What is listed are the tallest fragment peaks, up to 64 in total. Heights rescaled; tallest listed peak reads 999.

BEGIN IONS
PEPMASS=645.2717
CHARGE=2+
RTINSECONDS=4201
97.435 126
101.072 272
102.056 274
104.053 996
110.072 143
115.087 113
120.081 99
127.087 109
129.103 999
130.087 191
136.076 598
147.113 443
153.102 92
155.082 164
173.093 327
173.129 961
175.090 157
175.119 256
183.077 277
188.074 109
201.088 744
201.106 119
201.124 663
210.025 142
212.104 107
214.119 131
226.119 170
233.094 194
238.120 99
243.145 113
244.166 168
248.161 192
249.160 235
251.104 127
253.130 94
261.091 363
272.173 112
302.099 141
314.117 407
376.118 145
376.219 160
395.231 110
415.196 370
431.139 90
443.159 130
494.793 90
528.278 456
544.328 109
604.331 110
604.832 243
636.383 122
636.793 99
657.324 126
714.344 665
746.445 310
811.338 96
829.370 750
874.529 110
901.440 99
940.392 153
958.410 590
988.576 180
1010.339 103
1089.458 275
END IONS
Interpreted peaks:
147.113 y1
415.196 y4
528.278 y5
657.324 y6
714.344 y7
829.370 y8
958.410 y9
1089.458 y10
201.088 b2
129.103 y1-H2O
130.087 y1-NH3
243.145 y2-H2O
940.392 y9-H2O
183.077 b2-H2O
314.117 b3-H2O
443.159 b4-H2O
102.056 a1
173.093 a2
233.094 int. ME-CO
261.091 int. ME
302.099 int. EDG
376.118 int. MED
431.139 int. EDGE
104.053 imm M
Likeliest peptide: EAMEDGEID(-18.01)GNK (confidence 0.65)
Measured neutral mass: 1288.529 Da

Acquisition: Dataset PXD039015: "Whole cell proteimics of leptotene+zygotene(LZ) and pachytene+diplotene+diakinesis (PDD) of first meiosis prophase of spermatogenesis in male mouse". The origin of the sample is Mus musculus. Protease used: trypsin. Fragmentation was carried out by HCD, with Q Exactive Plus as the instrument.